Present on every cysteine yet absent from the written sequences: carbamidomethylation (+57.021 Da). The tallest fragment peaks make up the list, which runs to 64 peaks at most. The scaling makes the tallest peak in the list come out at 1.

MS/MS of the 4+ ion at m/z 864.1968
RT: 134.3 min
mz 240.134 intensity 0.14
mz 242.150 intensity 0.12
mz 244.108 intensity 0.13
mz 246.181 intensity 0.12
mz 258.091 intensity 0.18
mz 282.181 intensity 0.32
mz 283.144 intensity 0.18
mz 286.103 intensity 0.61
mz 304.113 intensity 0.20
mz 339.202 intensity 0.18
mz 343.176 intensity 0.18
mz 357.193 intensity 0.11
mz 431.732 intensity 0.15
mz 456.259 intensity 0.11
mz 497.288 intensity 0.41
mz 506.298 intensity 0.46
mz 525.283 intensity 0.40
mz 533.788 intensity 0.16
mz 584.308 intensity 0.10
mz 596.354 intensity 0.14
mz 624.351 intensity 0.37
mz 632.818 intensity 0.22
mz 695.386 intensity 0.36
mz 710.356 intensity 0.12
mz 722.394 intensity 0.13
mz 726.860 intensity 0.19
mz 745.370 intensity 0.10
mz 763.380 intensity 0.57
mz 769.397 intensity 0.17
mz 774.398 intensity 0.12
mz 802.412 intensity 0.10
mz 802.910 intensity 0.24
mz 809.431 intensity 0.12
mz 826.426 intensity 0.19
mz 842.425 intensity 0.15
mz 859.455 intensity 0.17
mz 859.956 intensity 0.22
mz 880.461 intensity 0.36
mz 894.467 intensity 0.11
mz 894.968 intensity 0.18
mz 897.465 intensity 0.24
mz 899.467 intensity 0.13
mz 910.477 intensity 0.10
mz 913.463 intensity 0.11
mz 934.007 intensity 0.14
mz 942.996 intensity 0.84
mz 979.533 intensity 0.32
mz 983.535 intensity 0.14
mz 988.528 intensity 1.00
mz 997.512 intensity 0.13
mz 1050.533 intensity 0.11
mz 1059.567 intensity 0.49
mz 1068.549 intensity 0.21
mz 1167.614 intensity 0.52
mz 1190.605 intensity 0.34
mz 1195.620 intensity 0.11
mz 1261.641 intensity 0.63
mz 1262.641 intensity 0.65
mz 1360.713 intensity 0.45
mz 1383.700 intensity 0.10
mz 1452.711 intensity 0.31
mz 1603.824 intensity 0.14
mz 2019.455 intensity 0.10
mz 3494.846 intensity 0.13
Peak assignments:
* 242.150 = ALG internal
* 244.108 = GW internal
* 246.181 = y(2)
* 258.091 = PC internal
* 282.181 = PAL internal
* 286.103 = SES-H2O internal
* 304.113 = SES internal
* 339.202 = PALG internal
* 343.176 = GWV internal
* 357.193 = LGW internal
* 456.259 = LGWV internal
* 506.298 = y(4)
* 525.283 = PALGW internal
* 584.308 = b(11) 2+
* 624.351 = PALGWV internal
* 722.394 = PLFNHL internal
* 726.860 = b(14)-H2O 2+
* 763.380 = y(6)
* 802.412 = y(14) 2+
* 894.467 = y(16) 2+
* 894.968 = y(16) 2+ 13C
* 910.477 = b(8)
* 942.996 = y(17) 2+
* 988.528 = y(8)
* 997.512 = b(9)
* 1050.533 = b(10)-H2O
* 1059.567 = y(9)
* 1068.549 = b(10)
* 1167.614 = b(11)
* 1190.605 = y(10)
* 1261.641 = y(11)
* 1262.641 = y(11) 13C
* 1360.713 = y(12)
* 1383.700 = b(13)
* 1452.711 = b(14)-H2O
* 1603.824 = y(14)
Putative IDs: {"TSPLFNHLSAVSESVPALGWVAMAPKPCPYVK": "99%"}
Theoretical neutral mass: 3452.7625 Da
Precursor mass error: -1.3 ppm
Share of listed intensity explained: 68%
Bond coverage: 16 of 31
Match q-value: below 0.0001
Protein: C-CAP/cofactor C-like domain-containing protein (cap1, A0A8C4HAL0)
Location: 124-155
Taxon: Dicentrarchus labrax
Stretches of unproven order: T1-L8, S12-E13, S14-V15, A17-L18, G19-W20, P25-K26, P27-C28, P29-Y30, V31-K32

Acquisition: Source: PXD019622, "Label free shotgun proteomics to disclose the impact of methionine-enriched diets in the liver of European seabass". The sample was obtained from Dicentrarchus labrax. Sample conditions: material: liver; time: 85 days of feeding. For digestion, trypsin was used. The mass spectrometer used for acquisition was Q Exactive.